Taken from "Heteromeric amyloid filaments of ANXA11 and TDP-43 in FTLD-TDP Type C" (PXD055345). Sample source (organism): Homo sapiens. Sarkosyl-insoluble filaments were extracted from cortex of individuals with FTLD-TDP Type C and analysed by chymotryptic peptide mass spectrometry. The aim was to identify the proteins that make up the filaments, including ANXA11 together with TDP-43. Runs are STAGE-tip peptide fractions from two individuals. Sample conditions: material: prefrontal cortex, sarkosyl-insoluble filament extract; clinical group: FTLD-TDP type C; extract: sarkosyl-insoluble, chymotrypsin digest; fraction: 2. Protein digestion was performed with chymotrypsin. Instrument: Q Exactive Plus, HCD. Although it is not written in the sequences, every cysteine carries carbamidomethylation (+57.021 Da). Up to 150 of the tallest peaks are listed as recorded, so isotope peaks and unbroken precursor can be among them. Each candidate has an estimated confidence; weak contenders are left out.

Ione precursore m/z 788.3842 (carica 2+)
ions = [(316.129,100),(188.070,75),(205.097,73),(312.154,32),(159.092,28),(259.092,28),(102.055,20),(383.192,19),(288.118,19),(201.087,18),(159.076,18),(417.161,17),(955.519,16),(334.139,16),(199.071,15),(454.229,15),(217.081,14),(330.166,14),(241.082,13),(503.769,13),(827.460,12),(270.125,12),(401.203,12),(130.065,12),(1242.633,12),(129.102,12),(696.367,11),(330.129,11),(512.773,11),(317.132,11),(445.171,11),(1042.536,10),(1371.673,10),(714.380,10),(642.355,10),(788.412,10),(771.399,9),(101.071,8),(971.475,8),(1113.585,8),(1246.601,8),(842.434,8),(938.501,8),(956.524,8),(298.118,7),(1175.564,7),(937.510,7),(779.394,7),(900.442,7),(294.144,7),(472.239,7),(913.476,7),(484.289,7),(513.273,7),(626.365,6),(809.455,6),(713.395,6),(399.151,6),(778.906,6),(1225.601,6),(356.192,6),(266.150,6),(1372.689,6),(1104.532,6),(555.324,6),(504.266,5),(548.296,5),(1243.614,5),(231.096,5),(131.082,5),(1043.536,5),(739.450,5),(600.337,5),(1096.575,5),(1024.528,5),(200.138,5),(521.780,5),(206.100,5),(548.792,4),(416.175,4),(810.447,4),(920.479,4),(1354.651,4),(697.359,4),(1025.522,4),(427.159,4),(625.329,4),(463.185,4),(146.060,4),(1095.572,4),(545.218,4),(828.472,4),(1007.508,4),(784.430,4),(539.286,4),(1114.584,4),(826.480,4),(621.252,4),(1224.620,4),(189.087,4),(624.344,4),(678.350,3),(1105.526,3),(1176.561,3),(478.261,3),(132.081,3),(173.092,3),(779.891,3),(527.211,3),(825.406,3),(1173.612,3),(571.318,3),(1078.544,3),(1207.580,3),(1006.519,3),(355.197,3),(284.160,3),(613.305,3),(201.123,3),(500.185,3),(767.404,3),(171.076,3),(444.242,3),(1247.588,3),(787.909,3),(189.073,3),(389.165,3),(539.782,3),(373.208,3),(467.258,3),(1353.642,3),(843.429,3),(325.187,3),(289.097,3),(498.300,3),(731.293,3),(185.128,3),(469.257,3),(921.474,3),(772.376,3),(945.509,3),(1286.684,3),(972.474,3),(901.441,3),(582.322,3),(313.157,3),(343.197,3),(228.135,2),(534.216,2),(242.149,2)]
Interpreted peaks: 205.097 y1 +W; 334.139 y2 +E; 463.185 y3 +E; 534.216 y4 +A; 621.252 y5 +S; 1104.532 y9; 1175.564 y10 +A; 1246.601 y11 +A; 217.081 b2 +ES; 330.166 b3 +L; 401.203 b4 +A; 472.239 b5 +A; 600.337 b6 +K; 714.380 b7 +N; 827.460 b8 +L; 955.519 b9 +Q; 478.261 b9++; 521.780 b10++ +S; 1113.585 b11 +A; 1242.633 b12 +E; 1371.673 b13 +E; 316.129 y2-H2O; 445.171 y3-H2O; 731.293 y6-H2O; 199.071 b2-H2O; 312.154 b3-H2O; 383.192 b4-H2O; 454.229 b5-H2O; 582.322 b6-H2O; 696.367 b7-H2O; 697.359 b7-NH3; 809.455 b8-H2O; 937.510 b9-H2O; 938.501 b9-NH3; 469.257 b9-H2O++; 512.773 b10-H2O++; 1095.572 b11-H2O; 548.296 b11-H2O++; 1224.620 b12-H2O; 1225.601 b12-NH3; 613.305 b12-NH3++; 1354.651 b13-NH3; 102.055 a1; 189.087 a2; 373.208 a4; 444.242 a5; 131.082 internal SA-CO; 159.076 internal SA; 173.092 internal AE-CO; 185.128 internal LA; 200.138 internal AK; 201.087 internal AE; 201.123 internal SL; 228.135 internal NL; 231.096 internal EE-CO; 241.082 internal EE-H2O; 242.149 internal LQ; 259.092 internal EE; 288.118 internal SAE; 330.129 internal AEE; 343.197 internal SLAA; 356.192 internal NLQ; 416.175 internal QSAE; 417.161 internal SAEE; 484.289 internal KNLQ; 101.071 imm. Q; 159.092 imm. W; 206.100 y1 M+1; 313.157 b3-H2O M+1; 317.132 y2-H2O M+1; 513.273 b10-H2O++ M+1; 548.792 b11-H2O++ M+1; 956.524 b9 M+1; 1096.575 b11-H2O M+1; 1105.526 y9 M+1; 1114.584 b11 M+1; 1176.561 y10 M+1
Interpretation: ESLAAKNLQSAEEW
How sure: secure, 99%
PTMs: none; Molecular formula: C68H106N18O25; Precursor error: -2.4 ppm; Cleavages seen: 12 of 13; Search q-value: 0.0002; Protein's organism: Homo sapiens; Neutral mass: 1574.754 Da